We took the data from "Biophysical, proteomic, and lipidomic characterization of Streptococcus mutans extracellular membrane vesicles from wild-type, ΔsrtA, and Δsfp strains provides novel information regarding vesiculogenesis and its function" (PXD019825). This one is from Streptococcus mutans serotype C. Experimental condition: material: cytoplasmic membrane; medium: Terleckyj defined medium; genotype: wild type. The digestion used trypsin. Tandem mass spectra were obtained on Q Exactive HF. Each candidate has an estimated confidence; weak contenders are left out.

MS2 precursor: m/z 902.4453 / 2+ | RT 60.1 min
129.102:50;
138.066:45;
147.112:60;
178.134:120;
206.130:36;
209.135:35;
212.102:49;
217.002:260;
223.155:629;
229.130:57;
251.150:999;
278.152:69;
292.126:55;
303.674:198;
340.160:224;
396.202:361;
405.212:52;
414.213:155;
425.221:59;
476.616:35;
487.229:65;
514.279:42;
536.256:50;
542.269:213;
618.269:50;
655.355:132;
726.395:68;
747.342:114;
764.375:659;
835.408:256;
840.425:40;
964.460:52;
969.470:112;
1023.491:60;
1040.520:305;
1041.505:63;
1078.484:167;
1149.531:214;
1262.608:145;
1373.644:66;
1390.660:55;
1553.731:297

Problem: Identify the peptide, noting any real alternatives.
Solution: HLYQLANEAPNQFMK (prob. 99%)

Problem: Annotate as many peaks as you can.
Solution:
129.102,y1-18
147.112,y1
212.102,internal-PN
223.155,a2
251.150,b2
278.152,y2
292.126,internal-YQ
340.160,internal-PNQ
396.202,b3-18
405.212,internal-LYQ
414.213,b3
425.221,y3
487.229,internal-PNQF
514.279,a4
536.256,y4-17
542.269,b4
618.269,internal-PNQFM
655.355,b5
726.395,b6
747.342,y6-17
764.375,y6
835.408,y7
840.425,b7
964.460,y8
969.470,b8
1023.491,b9-17
1040.520,b9
1078.484,y9
1149.531,y10
1262.608,y11
1373.644,y12-17
1390.660,y12
1553.731,y13

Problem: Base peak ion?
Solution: That peak, m/z 251.150, is b2: the first 2 residues (HL), charge 1+.

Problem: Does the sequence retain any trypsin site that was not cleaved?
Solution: Zero.